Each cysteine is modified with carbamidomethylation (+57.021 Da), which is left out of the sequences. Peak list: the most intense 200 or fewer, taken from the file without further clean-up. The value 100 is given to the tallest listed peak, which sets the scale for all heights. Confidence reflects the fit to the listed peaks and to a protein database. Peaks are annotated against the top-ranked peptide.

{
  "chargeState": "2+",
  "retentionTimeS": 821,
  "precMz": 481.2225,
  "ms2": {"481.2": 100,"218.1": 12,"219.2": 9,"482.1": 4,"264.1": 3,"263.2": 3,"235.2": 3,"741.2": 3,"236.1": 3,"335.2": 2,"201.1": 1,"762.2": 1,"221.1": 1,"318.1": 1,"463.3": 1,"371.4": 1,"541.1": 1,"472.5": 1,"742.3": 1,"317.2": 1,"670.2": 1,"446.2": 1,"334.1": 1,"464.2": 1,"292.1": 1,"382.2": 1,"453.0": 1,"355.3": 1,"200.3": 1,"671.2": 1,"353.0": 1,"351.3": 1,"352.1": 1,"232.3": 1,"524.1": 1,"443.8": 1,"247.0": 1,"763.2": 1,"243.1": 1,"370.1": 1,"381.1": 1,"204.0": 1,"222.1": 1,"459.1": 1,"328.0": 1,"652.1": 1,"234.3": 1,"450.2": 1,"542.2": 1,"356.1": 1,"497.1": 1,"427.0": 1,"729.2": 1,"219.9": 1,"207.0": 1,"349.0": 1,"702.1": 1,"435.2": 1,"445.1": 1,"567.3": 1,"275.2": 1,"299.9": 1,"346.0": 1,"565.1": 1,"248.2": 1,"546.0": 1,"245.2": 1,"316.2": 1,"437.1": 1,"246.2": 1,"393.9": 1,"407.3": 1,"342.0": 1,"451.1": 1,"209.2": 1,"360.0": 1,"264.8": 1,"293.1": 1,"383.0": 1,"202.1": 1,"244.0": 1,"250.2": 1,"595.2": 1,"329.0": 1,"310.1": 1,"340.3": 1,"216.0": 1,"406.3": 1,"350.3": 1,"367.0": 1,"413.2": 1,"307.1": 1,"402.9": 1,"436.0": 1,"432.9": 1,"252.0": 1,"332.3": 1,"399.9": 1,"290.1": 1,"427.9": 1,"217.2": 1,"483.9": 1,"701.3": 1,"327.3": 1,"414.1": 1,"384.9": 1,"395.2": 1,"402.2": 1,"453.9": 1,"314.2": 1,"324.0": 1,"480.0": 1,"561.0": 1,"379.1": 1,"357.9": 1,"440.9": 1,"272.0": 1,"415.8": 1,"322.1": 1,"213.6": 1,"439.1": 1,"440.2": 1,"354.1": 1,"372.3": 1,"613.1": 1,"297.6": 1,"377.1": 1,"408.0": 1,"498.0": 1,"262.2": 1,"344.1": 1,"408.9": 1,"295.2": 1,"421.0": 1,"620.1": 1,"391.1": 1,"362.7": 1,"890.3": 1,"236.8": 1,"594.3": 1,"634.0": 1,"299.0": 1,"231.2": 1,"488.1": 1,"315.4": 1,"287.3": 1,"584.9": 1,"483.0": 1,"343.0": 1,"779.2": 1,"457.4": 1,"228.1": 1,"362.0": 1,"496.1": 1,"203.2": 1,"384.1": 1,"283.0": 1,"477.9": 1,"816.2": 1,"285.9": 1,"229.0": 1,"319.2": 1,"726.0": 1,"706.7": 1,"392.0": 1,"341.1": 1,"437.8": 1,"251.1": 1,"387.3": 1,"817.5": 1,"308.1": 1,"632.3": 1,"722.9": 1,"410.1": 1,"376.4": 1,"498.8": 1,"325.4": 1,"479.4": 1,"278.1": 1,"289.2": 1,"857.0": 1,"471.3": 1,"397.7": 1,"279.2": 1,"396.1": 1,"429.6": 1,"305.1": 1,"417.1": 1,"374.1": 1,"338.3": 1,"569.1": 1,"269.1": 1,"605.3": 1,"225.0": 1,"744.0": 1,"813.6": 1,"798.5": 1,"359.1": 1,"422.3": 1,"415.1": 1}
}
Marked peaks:
y2 +AK: 218.1
y3 +H: 355.3
y5 +GE: 541.1
y6 +E: 670.2
y7 +A: 741.2
y7++: 371.4
b2 +GY: 221.1
b3 +A: 292.1
y2-NH3: 201.1
y5-NH3: 524.1
y6-H2O: 652.1
a3: 264.1
y5 isotope: 542.2
y6 isotope: 671.2
y7 isotope: 742.3
Rank 1: GYAEGEHAK, confident
Precursor error: +0.4 ppm; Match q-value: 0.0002; Protein match: Dynamin-like protein A (dynA, P54159); Taxon: Bacillus subtilis; Precursor neutral mass: 960.430 Da

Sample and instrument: Material from Bacillus subtilis subsp. subtilis NCIB 3610 = ATCC 6051 = DSM 10 was analysed. Recorded for this sample: strain: NCIB 3610; material: pellicle biofilm cells; time: 32 h. Proteins were proteolysed with trypsin. Fragmentation: HCD. Low-resolution MS/MS; allow 0.5 m/z on fragment masses.